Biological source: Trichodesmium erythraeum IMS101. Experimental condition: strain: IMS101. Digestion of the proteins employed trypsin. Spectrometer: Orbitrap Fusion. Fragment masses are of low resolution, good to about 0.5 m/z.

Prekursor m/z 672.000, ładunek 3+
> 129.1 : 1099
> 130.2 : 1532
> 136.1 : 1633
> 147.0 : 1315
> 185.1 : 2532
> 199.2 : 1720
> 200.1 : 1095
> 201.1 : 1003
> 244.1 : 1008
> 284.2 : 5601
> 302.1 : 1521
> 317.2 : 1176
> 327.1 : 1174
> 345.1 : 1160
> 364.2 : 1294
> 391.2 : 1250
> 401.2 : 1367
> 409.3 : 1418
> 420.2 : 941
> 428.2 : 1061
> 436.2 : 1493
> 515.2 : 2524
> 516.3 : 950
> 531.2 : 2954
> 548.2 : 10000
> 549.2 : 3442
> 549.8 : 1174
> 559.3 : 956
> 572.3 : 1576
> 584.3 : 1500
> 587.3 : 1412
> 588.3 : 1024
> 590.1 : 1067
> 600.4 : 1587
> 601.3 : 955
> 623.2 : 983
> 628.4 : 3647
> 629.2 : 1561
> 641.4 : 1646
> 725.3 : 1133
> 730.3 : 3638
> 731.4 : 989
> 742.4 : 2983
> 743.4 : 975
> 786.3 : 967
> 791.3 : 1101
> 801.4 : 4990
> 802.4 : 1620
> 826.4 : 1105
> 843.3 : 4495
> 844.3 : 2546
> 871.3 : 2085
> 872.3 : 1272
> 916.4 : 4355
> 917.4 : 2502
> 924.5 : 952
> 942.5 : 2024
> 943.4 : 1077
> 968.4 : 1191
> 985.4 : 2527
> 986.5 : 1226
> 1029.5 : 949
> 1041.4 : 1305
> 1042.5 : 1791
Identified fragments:
147.0 → y1
409.3 → y3
572.3 → y4
730.3 → y6
801.4 → y7
401.2 → y7(2+)
916.4 → y8
1029.5 → y9
628.4 → b5
742.4 → b6
871.3 → b7
436.2 → b7(2+)
985.4 → b8
549.8 → b9(2+)
129.1 → y1-18
391.2 → y3-18
725.3 → b6-17
515.2 → b4 or y9(2+)
136.1 → imm Y
629.2 → b5 iso1
731.4 → y6 iso1
743.4 → b6 iso1
802.4 → y7 iso1
872.3 → b7 iso1
917.4 → y8 iso1
986.5 → b8 iso1
Suggested sequence: QRETINENLDAGTYYVK (prob. 98%)
Bond coverage: 10 of 16; From protein: Peptidase-like (Tery_1892, Q114C6); Protein positions: 449-465; Order not fixed by the main ion series: Q1-I5, G12-T13, Y15-V16